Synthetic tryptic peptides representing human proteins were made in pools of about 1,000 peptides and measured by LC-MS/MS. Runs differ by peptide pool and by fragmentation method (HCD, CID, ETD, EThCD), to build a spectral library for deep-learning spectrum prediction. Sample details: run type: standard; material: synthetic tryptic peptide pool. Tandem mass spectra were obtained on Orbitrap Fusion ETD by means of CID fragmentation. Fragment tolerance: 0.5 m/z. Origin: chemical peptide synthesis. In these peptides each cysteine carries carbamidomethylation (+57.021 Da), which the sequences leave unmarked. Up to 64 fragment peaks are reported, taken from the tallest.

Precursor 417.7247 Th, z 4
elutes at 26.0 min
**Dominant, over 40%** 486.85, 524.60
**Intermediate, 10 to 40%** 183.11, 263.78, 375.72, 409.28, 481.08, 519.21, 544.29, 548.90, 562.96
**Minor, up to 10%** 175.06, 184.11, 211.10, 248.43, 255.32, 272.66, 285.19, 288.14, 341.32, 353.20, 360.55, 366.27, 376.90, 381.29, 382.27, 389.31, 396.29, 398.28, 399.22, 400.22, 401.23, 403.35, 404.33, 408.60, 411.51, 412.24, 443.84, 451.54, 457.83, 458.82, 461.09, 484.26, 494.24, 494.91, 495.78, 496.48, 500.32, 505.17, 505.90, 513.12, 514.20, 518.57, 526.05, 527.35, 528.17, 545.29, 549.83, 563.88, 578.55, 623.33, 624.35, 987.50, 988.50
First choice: PLERYWAAHQQLR
Match probability: 99%
Modified residues: none
Monoisotopic mass: 1666.8692 Da
Error: +0.3 ppm
Matched intensity: 57%
Backbone bonds with an ion: 9 of 12
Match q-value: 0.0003
Cleavage: one end was not made by the enzyme
Order not fixed by the main ion series: R4-Y5, W6-A7
Peak identities:
ion	m/z
y1	175.06
a2	183.11
b2	211.10
y2	288.14
b9(3+)	375.72
y10(3+)	443.84
b7(2+)	458.82
y11(3+)	486.85
b8(2+)	494.24
y8(2+)	505.17
y12(3+)	524.60
y4	544.29
y4+i	545.29
b9(2+)	562.96
b8	987.50
b8+i	988.50